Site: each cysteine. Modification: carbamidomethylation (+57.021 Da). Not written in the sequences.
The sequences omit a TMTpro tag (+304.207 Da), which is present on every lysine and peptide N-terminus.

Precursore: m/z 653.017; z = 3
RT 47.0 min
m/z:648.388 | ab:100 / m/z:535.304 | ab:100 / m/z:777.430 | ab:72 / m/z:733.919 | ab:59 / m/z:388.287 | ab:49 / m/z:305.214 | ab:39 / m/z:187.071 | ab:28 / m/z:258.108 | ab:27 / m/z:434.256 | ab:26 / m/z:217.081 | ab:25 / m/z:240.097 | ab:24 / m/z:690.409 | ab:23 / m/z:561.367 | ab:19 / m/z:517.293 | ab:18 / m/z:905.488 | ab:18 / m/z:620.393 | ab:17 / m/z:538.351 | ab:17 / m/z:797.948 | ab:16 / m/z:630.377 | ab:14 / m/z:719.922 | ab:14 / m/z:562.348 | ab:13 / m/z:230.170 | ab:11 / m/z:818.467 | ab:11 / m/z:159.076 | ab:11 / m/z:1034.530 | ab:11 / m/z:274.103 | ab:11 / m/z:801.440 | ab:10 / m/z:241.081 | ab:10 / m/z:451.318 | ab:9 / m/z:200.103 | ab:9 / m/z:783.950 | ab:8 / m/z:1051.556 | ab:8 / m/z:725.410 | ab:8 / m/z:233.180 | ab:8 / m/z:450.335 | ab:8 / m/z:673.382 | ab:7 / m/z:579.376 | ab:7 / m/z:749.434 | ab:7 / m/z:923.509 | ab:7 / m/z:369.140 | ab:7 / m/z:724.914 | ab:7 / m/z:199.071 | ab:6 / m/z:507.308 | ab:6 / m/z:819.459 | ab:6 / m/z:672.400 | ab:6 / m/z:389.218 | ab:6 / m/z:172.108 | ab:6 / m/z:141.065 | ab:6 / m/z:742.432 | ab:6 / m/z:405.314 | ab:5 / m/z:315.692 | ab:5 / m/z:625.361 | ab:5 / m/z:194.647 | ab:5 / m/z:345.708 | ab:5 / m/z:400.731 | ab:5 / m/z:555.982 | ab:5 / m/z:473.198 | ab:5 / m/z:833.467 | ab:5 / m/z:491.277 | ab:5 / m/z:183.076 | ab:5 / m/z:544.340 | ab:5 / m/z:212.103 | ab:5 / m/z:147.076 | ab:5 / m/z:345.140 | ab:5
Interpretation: ETIEQEKQAGES (99%)
PTMs: only the fixed ones | Chemical formula: C70[13C]14H139N17[15N]4O31 | Matched intensity: 74% | Bonds covered: 9 of 11 | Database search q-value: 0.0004 | Protein match: Thymosin beta-4 (TMSB4X, P62328) | Protein's organism: Homo sapiens | Order taken from the database: G10-S12
Annotated peaks: 159.076 is GE-CO internal, 172.108 is QA-CO internal, 187.071 is GE internal, 200.103 is QA internal, 217.081 is y2-H2O, 240.097 is EQ-H2O internal, 258.108 is EQ internal, 274.103 is y3-H2O, 305.214 is cleaved tag, 345.140 is y4-H2O, 434.256 is b1, 473.198 is y5-H2O, 507.308 is a2, 517.293 is b2-H2O, 535.304 is b2, 544.340 is EK-H2O internal, 561.367 is KQ internal, 562.348 is EK internal, 620.393 is a3, 630.377 is b3-H2O, 648.388 is b3, 672.400 is QEK-H2O internal, 690.409 is QEK internal, 724.914 is b7-H2O(2+), 725.410 is b7-NH3(2+), 733.919 is b7(2+), 749.434 is a4, 777.430 is b4, 797.948 is b8(2+), 818.467 is QEKQ internal, 833.467 is b9(2+), 905.488 is b5, 923.509 is y6, 1034.530 is b6

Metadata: Derived from Homo sapiens. Protease used: trypsin. The fragmentation method was HCD, and the measurements were made on Orbitrap Exploris 480.